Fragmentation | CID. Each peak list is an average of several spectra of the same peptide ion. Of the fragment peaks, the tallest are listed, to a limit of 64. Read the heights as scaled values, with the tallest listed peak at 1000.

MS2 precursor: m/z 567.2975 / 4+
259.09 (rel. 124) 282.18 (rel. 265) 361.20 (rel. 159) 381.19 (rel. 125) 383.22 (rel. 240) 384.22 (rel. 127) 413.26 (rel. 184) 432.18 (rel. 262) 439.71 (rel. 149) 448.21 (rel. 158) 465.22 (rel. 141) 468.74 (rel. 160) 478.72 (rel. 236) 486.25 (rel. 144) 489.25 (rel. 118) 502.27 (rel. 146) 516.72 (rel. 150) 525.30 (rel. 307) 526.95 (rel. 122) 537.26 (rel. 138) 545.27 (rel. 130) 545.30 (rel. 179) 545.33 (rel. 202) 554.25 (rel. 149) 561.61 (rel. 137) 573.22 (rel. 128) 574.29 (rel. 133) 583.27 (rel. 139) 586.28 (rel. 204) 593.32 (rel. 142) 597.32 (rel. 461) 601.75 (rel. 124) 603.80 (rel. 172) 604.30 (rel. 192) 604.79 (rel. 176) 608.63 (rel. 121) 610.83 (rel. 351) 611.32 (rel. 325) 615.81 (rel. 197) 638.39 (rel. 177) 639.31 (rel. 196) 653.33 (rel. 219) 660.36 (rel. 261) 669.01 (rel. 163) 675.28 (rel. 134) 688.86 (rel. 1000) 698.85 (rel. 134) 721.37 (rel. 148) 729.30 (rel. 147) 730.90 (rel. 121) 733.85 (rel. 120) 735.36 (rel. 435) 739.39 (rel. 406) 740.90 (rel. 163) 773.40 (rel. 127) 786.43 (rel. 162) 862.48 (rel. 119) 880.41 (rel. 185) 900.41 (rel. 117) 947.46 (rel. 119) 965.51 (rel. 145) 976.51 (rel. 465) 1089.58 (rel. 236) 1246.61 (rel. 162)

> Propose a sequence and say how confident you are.
VTVLDC[+57.0215]TTGVMINSHIIHQK
P(correct): 0.99
Alternative assignments: none

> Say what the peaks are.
{"525.30": "y4", "638.39": "y5", "862.48": "y7", "976.51": "y8", "1089.58": "y9", "545.30": "y9(2+)", "610.83": "y10(2+)", "660.36": "y11(2+)", "688.86": "y12(2+)", "739.39": "y13(2+)", "526.95": "y14(3+)", "413.26": "b4", "947.46": "b9", "730.90": "y13-NH3(2+)", "282.18": "b3-H2O", "611.32": "y10(2+) M+1"}

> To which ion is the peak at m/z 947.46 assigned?
m/z 947.46 represents b9, namely the first 9 residues (VTVLDCTTG), charge 1+.

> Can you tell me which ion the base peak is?
The ion y12(2+) accounts for m/z 688.86: the last 12 residues (GVMINSHIIHQK), charge 2+.

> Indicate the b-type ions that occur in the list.
b4 and b9.

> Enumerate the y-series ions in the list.
y4, y5, y7, y8, y9, y10, y11, y12, y13 and y14.